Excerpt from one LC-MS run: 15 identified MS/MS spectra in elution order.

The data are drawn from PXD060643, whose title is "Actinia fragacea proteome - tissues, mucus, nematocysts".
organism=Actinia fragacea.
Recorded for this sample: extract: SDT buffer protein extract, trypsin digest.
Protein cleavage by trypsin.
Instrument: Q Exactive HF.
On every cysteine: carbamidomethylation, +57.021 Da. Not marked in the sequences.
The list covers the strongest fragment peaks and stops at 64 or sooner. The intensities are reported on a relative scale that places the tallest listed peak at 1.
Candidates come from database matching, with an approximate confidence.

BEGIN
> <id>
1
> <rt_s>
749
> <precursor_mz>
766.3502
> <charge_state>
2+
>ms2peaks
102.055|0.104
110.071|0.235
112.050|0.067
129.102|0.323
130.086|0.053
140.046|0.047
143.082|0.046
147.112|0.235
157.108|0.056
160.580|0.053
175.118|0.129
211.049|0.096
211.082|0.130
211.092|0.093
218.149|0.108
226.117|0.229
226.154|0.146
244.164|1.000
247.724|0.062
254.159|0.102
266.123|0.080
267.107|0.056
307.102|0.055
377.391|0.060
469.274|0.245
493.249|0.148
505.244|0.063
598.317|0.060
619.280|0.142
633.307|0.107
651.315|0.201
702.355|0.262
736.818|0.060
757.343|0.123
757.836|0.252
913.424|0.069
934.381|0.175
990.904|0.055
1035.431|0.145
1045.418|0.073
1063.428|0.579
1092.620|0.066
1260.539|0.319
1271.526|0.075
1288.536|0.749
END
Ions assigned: y1 +K (147.11), y2 +P (244.16), y4 +PQ (469.27), y5 +E (598.32), y8 +EGE (913.42), b2 +RP (254.16), b5 +YSD (619.28), b8 +EGE (934.38), b9 +E (1063.43), b11 +PQ (1288.54), y1-H2O (129.10), y1-NH3 (130.09), y2-H2O (226.15), y11-H2O (1260.54), b9-H2O (1045.42), a9 (1035.43), precursor-H2O++ (757.34), precursor-NH3++ (757.84), int(PQ) (226.12), imm(E) (102.06)
Candidate: RPYSDEGEEPQPK [0.90]
Share of listed intensity explained: 68%
Order not fixed by the main ion series: R1-P2, Y3-D5, E6-E8, P10-Q11

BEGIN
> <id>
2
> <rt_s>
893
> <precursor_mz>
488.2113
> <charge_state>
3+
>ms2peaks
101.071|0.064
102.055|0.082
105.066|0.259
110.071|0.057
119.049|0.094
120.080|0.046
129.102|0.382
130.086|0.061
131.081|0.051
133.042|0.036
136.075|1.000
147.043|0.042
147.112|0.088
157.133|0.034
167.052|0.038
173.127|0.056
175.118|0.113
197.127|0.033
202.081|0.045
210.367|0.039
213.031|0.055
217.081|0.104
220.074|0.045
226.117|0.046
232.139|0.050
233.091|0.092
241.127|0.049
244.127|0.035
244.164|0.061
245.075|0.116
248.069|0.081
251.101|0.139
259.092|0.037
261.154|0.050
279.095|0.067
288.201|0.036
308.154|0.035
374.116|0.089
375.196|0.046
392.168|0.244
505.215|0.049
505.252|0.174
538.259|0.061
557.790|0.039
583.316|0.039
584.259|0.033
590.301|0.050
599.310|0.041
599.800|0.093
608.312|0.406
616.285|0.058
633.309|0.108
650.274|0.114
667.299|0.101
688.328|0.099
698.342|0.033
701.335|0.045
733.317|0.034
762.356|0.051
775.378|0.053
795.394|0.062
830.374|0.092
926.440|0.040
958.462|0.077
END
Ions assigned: y1 +K (147.11), y2 +N (261.15), y2++ (131.08), y3 +N (375.20), y4 +Y (538.26), y5 +E (667.30), y6 +K (795.39), y7 +M (926.44), y10++ +DEE (650.27), b2 +YD (279.10), y1-H2O (129.10), y1-NH3 (130.09), y2-NH3 (244.13), a2 (251.10), int(DEE) (374.12), imm(E) (102.06), imm(Y) (136.08)
Candidate: YDEEMKEYNNK [0.99]
Share of listed intensity explained: 41%
Order not fixed by the main ion series: none

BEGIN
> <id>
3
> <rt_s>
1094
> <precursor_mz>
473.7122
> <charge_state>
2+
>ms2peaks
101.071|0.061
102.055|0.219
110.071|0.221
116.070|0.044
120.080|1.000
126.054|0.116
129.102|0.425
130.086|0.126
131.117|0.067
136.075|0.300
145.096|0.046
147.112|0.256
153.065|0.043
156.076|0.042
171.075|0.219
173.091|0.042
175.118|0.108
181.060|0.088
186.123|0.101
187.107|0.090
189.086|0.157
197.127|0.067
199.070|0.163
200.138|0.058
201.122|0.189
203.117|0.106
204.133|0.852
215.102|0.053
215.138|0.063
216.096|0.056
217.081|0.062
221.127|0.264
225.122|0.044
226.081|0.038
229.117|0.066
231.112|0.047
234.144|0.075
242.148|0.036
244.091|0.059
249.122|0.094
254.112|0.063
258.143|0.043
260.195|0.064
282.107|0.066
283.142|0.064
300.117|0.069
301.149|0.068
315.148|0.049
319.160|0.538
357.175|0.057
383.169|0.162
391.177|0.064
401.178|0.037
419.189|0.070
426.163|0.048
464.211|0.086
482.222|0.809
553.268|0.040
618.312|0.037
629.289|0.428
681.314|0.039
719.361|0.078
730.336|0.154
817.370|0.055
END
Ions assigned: y1 +K (147.11), y2 +G (204.13), y3 +D (319.16), y4 +Y (482.22), y5 +F (629.29), y5++ (315.15), y6 +T (730.34), y7 +S (817.37), b2 +ES (217.08), y1-H2O (129.10), y1-NH3 (130.09), y2-H2O (186.12), y2-NH3 (187.11), y3-H2O (301.15), y4-H2O (464.21), b2-H2O (199.07), b3-H2O (300.12), a1 (102.06), a2 (189.09), int(TF-CO) (221.13), int(TF-H2O) (231.11), int(TF) (249.12), int(FYD) (426.16), imm(F) (120.08), imm(Y) (136.08)
Candidate: ESTFYDGK [0.99]
Share of listed intensity explained: 69%
Order not fixed by the main ion series: none

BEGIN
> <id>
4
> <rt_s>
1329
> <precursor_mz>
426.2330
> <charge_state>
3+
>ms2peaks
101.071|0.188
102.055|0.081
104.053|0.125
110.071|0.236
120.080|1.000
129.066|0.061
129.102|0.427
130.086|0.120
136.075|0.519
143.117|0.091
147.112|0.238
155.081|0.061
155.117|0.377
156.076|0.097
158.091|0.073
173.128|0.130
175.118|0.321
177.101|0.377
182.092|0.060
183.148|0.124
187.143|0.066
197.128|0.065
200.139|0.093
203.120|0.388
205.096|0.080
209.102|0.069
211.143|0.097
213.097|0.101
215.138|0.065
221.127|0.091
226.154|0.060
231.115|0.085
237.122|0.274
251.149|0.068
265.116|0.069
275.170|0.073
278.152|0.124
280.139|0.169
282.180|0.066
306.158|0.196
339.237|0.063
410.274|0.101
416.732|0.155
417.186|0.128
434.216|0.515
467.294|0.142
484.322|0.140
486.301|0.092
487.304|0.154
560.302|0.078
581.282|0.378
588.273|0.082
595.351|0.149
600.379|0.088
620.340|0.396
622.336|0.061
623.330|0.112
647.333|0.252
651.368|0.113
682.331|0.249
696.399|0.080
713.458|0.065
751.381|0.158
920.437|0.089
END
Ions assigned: y1 +R (175.12), y2 +M (306.16), y3 +Q (434.22), y4 +F (581.28), y5 +T (682.33), b2 +KP (226.15), b3 +L (339.24), b4 +A (410.27), b5 +G (467.29), b6 +Q (595.35), b7 +T (696.40), y1-NH3 (158.09), y3-NH3 (417.19), y8-H2O (920.44), b4-NH3++ (197.13), int(PLA) (282.18), imm(Q) (101.07), imm(M) (104.05), imm(F) (120.08)
Candidate: KPLAGQTFQMR [0.99]
Share of listed intensity explained: 37%
Order not fixed by the main ion series: K1-P2

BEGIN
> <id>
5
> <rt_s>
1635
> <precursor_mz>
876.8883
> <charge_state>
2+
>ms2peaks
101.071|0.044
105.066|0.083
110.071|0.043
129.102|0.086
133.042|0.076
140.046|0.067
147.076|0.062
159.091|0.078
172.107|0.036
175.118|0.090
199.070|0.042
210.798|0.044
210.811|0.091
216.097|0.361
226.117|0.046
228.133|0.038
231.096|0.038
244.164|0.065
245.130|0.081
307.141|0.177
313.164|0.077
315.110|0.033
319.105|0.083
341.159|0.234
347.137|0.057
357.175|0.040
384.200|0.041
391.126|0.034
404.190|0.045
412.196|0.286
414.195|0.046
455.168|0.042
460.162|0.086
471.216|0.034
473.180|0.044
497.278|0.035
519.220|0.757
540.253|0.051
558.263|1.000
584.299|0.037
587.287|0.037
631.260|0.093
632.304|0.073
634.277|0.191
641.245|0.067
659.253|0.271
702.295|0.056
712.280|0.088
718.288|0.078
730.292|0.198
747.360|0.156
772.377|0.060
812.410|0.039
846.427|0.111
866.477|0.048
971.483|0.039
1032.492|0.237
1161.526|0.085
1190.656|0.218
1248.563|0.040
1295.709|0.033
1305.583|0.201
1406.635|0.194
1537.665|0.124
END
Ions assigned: y1 +R (175.12), y5 (634.28), y6 +I (747.36), y7 +V (846.43), y9 +GE (1032.49), y10 +E (1161.53), y11 +S (1248.56), y12 +G (1305.58), y13 +T (1406.64), y14 +M (1537.67), b2 +SQ (216.10), b3 +M (347.14), b2-NH3 (199.07), int(SENE) (460.16), imm(Q) (101.07)
Candidate: SQMTGSEGEVISENER [0.99]
Share of listed intensity explained: 27%
Order not fixed by the main ion series: S1-Q2, G8-E9, S12-E15

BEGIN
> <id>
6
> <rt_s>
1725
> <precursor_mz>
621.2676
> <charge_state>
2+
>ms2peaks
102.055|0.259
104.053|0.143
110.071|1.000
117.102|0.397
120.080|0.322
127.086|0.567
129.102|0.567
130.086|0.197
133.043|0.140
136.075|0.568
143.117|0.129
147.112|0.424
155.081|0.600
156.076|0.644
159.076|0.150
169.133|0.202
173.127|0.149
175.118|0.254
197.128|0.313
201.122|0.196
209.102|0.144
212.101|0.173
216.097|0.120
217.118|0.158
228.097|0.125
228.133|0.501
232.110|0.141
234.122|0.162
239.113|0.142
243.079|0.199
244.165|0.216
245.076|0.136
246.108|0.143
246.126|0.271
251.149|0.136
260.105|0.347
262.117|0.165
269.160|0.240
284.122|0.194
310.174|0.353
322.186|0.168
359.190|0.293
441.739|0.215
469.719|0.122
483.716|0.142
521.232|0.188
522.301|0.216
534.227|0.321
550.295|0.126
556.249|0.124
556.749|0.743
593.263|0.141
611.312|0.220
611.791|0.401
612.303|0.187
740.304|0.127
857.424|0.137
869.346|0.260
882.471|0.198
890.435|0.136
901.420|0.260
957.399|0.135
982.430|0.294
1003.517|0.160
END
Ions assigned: y1 +K (147.11), y2 +Y (310.17), y6 (740.30), y7 +E (869.35), y8 +L (982.43), b2 +VC (260.11), y1-H2O (129.10), y1-NH3 (130.09), a2 (232.11), imm(E) (102.06), imm(C(cam)) (133.04), imm(Y) (136.08)
Candidate: VCLEDEADYK [0.90]
Share of listed intensity explained: 22%
Order not fixed by the main ion series: V1-C2, D5-D8

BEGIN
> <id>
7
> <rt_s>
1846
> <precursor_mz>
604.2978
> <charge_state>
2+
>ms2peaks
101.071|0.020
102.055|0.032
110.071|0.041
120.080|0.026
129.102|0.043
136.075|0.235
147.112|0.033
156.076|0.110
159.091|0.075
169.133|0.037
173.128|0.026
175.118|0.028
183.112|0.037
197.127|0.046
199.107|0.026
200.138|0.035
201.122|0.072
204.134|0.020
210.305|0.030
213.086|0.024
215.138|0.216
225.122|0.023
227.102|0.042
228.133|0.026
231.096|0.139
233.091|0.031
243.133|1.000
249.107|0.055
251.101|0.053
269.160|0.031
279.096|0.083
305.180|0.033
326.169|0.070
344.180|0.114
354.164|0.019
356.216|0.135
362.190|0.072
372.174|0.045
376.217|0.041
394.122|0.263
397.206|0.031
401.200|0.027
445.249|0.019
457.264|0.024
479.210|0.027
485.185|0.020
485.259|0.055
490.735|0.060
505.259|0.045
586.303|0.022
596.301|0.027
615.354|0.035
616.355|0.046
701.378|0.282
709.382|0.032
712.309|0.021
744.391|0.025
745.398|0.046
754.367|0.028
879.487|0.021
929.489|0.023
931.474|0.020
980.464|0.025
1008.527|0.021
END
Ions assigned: y1 +K (147.11), y2 +G (204.13), y3 +T (305.18), y4 +A (376.22), y5 +E (505.26), y7 +PV (701.38), y9 +DI (929.49), b2 +YD (279.10), b3 +D (394.12), y1-H2O (129.10), a2 (251.10), int(DIP) (326.17), int(PVEA) (397.21), imm(E) (102.06), imm(Y) (136.08)
Candidate: YDDIPVEATGK [0.99]
Share of listed intensity explained: 29%
Order not fixed by the main ion series: Y1-D2, P5-V6
Probably co-isolated: VTEAVLSAQYK/2 at m/z 604.83, with b2 (201.12), b4 (401.20), y5 (596.30), y6 (709.38), y8 (879.49), y9 (1008.53)

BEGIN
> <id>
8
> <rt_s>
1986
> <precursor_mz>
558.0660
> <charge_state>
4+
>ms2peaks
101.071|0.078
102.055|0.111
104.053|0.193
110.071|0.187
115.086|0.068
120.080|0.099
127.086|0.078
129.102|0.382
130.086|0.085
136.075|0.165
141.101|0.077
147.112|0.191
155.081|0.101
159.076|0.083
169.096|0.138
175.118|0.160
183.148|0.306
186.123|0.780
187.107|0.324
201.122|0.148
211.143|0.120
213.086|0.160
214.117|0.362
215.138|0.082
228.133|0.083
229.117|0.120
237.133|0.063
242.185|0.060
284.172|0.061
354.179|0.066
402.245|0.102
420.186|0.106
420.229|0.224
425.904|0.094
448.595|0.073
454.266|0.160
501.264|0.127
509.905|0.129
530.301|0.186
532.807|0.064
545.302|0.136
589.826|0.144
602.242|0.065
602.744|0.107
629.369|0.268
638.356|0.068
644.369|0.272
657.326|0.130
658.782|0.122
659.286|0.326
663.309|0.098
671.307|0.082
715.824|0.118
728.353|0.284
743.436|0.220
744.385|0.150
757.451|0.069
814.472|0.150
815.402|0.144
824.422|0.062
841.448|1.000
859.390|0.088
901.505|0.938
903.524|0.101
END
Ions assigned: y1 +R (175.12), y3 +NI (402.25), y4 +Q (530.30), y5 +V (629.37), y7 +PD (841.45), b2 +LK (242.19), b3+++ +H (127.09), b9++ (532.81), b10++ +N (589.83), b11++ +P (638.36), b11+++ (425.90), y7-NH3 (824.42), imm(Q) (101.07), imm(E) (102.06), imm(H) (110.07)
Candidate: LKHVETEVKNPLPDVQNIR [0.99]
Share of listed intensity explained: 23%
Order not fixed by the main ion series: L1-K2, V4-K9, P13-D14, N17-I18

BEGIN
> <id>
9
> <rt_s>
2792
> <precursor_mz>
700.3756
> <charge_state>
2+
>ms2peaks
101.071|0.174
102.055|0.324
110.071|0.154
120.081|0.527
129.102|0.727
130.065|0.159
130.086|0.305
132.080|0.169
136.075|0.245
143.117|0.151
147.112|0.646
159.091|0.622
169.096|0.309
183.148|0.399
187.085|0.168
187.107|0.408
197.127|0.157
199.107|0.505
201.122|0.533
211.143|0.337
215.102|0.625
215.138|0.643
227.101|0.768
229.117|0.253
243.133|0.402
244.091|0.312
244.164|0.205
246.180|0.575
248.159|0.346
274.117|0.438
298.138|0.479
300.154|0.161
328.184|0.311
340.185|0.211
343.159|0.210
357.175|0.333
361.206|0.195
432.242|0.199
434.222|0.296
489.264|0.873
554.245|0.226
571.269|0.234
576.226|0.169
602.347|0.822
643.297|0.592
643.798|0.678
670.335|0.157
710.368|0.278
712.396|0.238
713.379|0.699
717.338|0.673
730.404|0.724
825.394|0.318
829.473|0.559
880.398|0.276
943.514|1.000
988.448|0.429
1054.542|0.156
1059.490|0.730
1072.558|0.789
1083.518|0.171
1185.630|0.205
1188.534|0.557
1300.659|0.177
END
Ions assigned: y1 +K (147.11), y2 +V (246.18), y3 +D (361.21), y4 +A (432.24), y5 +G (489.26), y6 +L (602.35), y7 +Q (730.40), y8 +V (829.47), y9 +N (943.51), y10 +E (1072.56), y11 +I (1185.63), y12 +D (1300.66), b2 +VD (215.10), b3 +I (328.18), b5 +EN (571.27), b6 +V (670.34), y1-H2O (129.10), y1-NH3 (130.09), y7-H2O (712.40), y7-NH3 (713.38), y10-H2O (1054.54), b5-NH3 (554.25), a2 (187.11), int(GAD) (244.09), int(ENV) (343.16), int(IEN) (357.18), imm(Q) (101.07), imm(E) (102.06)
Candidate: VDIENVQLGADVK [0.99]
Share of listed intensity explained: 47%
Order not fixed by the main ion series: none

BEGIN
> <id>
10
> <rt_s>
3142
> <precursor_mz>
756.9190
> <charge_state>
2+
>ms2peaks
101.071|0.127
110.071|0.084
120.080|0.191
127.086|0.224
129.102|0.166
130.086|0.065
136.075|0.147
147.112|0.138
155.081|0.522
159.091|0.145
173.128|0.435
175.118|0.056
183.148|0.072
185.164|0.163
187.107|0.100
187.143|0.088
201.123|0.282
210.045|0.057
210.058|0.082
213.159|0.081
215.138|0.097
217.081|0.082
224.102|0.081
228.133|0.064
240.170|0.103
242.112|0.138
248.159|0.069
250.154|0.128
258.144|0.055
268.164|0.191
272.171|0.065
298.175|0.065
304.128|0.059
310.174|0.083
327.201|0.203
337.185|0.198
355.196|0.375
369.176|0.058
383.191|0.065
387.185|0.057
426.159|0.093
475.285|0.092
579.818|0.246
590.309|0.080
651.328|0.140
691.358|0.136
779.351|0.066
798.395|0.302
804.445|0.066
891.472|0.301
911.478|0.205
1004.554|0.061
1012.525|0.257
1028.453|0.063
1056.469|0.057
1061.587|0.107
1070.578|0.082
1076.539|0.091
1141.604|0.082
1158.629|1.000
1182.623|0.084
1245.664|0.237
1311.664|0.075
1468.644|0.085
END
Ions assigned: y1 +K (147.11), y2 +T (248.16), y4 +NI (475.29), y5 +D (590.31), y6 +T (691.36), y7 +L (804.45), y8 +S (891.47), y9 +I (1004.55), y10 +G (1061.59), y11 +P (1158.63), y11++ (579.82), y12 +S (1245.66), b2 +GP (155.08), b3 +L (268.16), b4 +S (355.20), y1-H2O (129.10), y1-NH3 (130.09), y11-NH3 (1141.60), b3-H2O (250.15), b4-H2O (337.19), a2 (127.09), a3 (240.17), a4 (327.20), int(LS-CO) (173.13), int(LT-CO) (187.14), int(LS) (201.12), int(LT) (215.14), int(TD) (217.08), int(SPG-H2O) (224.10), int(NI) (228.13), int(SPG) (242.11), int(GIS) (258.14), int(PLS) (298.18)
Candidate: GPLSPGISLTDNITK [0.99]
Share of listed intensity explained: 65%
Order not fixed by the main ion series: G1-P2, N12-I13

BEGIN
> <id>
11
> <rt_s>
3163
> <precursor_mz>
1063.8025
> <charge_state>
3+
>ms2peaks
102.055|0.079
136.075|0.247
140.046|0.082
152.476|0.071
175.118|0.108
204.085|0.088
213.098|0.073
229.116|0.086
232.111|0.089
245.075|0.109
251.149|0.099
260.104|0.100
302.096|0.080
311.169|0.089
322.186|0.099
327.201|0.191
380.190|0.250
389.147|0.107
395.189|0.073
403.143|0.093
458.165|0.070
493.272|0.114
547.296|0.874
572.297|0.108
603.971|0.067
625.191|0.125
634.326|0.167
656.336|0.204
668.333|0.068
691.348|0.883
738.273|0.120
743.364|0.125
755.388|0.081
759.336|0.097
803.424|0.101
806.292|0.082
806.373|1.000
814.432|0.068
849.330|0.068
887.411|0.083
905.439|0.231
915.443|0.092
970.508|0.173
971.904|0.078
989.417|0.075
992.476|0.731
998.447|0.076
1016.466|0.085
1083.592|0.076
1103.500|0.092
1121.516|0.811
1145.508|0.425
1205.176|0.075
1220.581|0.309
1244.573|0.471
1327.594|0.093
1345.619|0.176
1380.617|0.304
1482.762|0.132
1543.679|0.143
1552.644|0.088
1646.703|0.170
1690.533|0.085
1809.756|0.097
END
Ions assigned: y1 +R (175.12), y2 +F (322.19), y5 +PGA (547.30), y6 +S (634.33), y7 +G (691.35), y8 +D (806.37), y9 +V (905.44), y10 +S (992.48), y11 +E (1121.52), y12 +V (1220.58), y13 +C (1380.62), y14 +Y (1543.68), b2 +LH (251.15), b3 +E (380.19), b4 +I (493.27), b5 +Y (656.34), b6 +S (743.36), b8 +GS (887.41), b9 +E (1016.47), b10 +E (1145.51), b11 +V (1244.57), b12 +T (1345.62), b14++ +GD (759.34), b15 +E (1646.70), b16 +Y (1809.76), y11-H2O (1103.50), b9-H2O (998.45), b12-H2O (1327.59), int(EV) (229.12), int(CV-CO) (232.11), int(DE) (245.08), int(CV) (260.10), int(GDE) (302.10), int(CVE) (389.15), int(GSEE) (403.14), imm(E) (102.06), imm(Y) (136.08)
Candidate: LHEIYSGSEEVTGDEYCVESVDGSPGAFR [0.99]
Share of listed intensity explained: 79%
Order not fixed by the main ion series: L1-H2, G7-S8, G13-D14, P25-A27

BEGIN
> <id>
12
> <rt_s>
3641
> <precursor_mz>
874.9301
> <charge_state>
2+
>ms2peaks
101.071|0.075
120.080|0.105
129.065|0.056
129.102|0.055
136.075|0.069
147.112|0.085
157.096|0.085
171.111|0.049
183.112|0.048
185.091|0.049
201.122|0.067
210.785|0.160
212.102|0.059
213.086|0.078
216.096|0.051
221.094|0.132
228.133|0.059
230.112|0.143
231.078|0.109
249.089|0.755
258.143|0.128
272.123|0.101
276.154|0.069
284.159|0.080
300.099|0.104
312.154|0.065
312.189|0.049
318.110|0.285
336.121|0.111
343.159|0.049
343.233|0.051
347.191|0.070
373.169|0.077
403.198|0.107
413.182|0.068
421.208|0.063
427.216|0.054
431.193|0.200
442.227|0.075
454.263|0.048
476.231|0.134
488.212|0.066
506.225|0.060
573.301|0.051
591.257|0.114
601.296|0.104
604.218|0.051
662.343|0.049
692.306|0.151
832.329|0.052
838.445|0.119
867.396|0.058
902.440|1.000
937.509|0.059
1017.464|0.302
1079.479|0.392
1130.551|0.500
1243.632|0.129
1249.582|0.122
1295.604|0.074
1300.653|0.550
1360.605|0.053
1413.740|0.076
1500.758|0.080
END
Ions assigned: y1 +K (147.11), y9 (1017.46), y10 +L (1130.55), y11 +I (1243.63), y12 +G (1300.65), y13 +I (1413.74), y14 +S (1500.76), b2 +M[Oxidation]T (249.09), b3 +S (336.12), b5 +IG (506.23), y1-H2O (129.10), b2-CH4SO (185.09), b2-H2O (231.08), b3-CH4SO (272.12), b3-H2O (318.11), b4-H2O (431.19), b5-CH4SO (442.23), b5-H2O (488.21), b6-H2O (601.30), a2 (221.09), int(IG) (171.11), int(SI-H2O) (183.11), int(SI) (201.12), int(SIG) (258.14), int(PLT) (312.19), int(PLTD) (427.22)
Candidate: M[Oxidation]TSIGILEPLTDEADK [0.90]
Share of listed intensity explained: 50%
Order not fixed by the main ion series: M1-T2, E8-D15

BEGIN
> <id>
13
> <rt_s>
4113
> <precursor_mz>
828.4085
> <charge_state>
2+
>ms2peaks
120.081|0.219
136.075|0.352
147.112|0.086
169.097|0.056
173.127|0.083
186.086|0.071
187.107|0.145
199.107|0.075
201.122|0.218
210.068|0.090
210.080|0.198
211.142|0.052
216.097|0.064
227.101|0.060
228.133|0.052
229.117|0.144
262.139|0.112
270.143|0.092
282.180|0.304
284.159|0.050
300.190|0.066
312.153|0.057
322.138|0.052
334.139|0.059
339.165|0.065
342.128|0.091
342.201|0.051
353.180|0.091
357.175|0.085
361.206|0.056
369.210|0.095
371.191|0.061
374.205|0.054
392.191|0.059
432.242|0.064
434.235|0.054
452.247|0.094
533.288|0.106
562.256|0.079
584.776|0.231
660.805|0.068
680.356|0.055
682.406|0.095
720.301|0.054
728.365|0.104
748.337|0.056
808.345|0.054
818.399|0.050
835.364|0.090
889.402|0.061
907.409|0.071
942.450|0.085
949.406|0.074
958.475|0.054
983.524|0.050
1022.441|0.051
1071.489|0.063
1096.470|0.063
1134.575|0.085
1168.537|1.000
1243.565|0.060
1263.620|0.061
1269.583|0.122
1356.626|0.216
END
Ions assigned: y1 +K (147.11), y2 +D (262.14), y3 +V (361.21), y4 +A (432.24), y5 +T (533.29), y6 +F (680.36), y8 +DF (942.45), y9 +E (1071.49), y10 +P (1168.54), y10++ (584.78), y11 +T (1269.58), y12 +S (1356.63), b2 +VS (187.11), b3 +L (300.19), b2-H2O (169.10), b3-H2O (282.18), b4-H2O (369.21), int(SL-CO) (173.13), int(TP) (199.11), int(SL) (201.12), int(PE) (227.10), int(PED) (342.13), imm(F) (120.08)
Candidate: VSLSTPEDFFTAVDK [0.99]
Share of listed intensity explained: 53%
Order not fixed by the main ion series: V1-S2, D8-F9
Probably co-isolated: MAQEQEEGSVLDAFNSWDQSGR/3 at m/z 828.69, with y5 (562.26), y6 (748.34), y7 (835.36), y8 (949.41), y9 (1096.47)

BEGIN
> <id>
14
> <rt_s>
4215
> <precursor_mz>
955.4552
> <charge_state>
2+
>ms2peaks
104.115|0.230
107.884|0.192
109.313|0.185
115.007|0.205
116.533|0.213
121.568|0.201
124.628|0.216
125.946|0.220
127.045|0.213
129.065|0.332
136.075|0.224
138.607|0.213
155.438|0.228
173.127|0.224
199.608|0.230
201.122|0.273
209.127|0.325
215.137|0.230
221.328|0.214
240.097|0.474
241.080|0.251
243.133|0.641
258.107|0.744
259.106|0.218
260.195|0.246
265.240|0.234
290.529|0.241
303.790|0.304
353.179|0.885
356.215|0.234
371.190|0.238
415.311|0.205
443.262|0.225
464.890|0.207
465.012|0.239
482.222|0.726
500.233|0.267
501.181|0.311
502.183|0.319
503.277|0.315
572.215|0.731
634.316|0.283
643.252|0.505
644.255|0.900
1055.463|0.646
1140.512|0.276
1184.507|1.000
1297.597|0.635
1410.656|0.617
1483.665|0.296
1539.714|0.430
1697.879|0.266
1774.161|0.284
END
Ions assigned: y2 +IK (260.20), y4 +QD (503.28), y5 +M (634.32), y8 +EEY (1055.46), y9 +E (1184.51), y10 +L (1297.60), y11 +L (1410.66), y12 +E (1539.71), b2 +EQ (258.11), b3 +L (371.19), b4 +E (500.23), b2-H2O (240.10), b2-NH3 (241.08), b3-H2O (353.18), b4-H2O (482.22), int(LE-CO) (215.14), int(LE) (243.13), int(LEL) (356.22), imm(Y) (136.08)
Candidate: EQLELLEEEYMQDIK [0.99]
Share of listed intensity explained: 48%
Order not fixed by the main ion series: E1-Q2, E8-Y10, Q12-D13, I14-K15

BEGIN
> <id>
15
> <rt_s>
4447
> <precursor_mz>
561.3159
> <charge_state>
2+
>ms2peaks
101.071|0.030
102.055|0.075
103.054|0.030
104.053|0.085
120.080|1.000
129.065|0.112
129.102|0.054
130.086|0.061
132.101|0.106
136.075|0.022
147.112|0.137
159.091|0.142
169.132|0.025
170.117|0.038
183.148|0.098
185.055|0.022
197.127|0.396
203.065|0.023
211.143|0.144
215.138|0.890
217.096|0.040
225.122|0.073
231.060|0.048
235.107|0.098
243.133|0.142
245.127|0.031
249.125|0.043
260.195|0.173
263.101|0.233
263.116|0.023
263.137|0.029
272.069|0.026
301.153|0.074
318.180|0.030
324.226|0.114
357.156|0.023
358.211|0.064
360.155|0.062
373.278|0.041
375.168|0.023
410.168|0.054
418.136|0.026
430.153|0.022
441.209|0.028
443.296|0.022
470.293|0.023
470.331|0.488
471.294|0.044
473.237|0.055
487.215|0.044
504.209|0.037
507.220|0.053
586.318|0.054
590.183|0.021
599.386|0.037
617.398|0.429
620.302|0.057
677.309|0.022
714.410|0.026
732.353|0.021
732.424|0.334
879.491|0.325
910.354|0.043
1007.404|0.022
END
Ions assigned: y1 +K (147.11), y2 +L (260.20), y3 +L (373.28), y4 +P (470.33), y5 +F (617.40), y6 +D (732.42), y7 +F (879.49), b2 +EI (243.13), y1-H2O (129.10), y1-NH3 (130.09), y6-H2O (714.41), b2-H2O (225.12), b4-H2O (487.22), a1 (102.06), a2 (215.14), int(PL-CO) (183.15), int(PL) (211.14), int(FD-CO) (235.11), int(FP) (245.13), int(FD) (263.10), int(PLL) (324.23), int(FPL) (358.21), int(DFP) (360.16), int(FDF) (410.17), int(FPLL) (471.29), int(DFPL) (473.24), int(FDFP) (507.22), imm(F) (120.08)
Candidate: EIFDFPLLK [0.99]
Share of listed intensity explained: 75%
Order not fixed by the main ion series: E1-I2